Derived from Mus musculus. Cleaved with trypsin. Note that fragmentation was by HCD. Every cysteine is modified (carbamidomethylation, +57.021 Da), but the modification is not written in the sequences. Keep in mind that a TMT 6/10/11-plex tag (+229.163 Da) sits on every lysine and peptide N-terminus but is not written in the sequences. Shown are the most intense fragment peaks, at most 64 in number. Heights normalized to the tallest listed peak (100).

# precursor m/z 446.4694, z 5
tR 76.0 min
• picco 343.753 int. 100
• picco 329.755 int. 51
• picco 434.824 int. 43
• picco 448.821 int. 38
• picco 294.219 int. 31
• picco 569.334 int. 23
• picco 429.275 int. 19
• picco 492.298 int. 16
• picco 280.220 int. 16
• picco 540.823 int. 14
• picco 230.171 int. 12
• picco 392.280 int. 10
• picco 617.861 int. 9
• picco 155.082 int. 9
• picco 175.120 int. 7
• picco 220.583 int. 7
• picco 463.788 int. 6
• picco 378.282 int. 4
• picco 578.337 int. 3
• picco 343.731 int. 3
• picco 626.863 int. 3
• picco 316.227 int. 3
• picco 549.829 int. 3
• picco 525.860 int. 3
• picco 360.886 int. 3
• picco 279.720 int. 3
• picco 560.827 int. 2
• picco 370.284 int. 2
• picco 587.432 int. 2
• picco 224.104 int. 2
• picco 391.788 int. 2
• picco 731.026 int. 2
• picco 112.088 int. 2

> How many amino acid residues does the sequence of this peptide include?
14 amino acid residues.

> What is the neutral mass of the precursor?
2227.311 Da; that is (m/z − 1.00728) times 5.

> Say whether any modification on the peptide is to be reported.
Yes. Present: phosphorylation on S9.

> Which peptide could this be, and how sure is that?
KVPLPGPGS[Phospho]PEVKR (very strong, 99%)

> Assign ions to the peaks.
- 112.088: Imm-R-NH3
- 155.082: internal PG
- 175.120: y_1
- 230.171: whole tag
- 294.219: b_1^2
- 316.227: y_3^2
- 343.753: b_2^2
- 392.280: b_3^2
- 429.275: y_5^2
- 448.821: b_4^2
- 463.788: y_6-H3PO4^2
- 492.298: y_7-H3PO4^2
- 525.860: b_6^2
- 540.823: y_8-H3PO4^2
- 569.334: y_9-H3PO4^2
- 587.432: b_1
- 617.861: y_10-H3PO4^2

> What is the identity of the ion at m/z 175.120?
You are looking at y_1 at m/z 175.120, which corresponds to the last residue (R), charge 1+.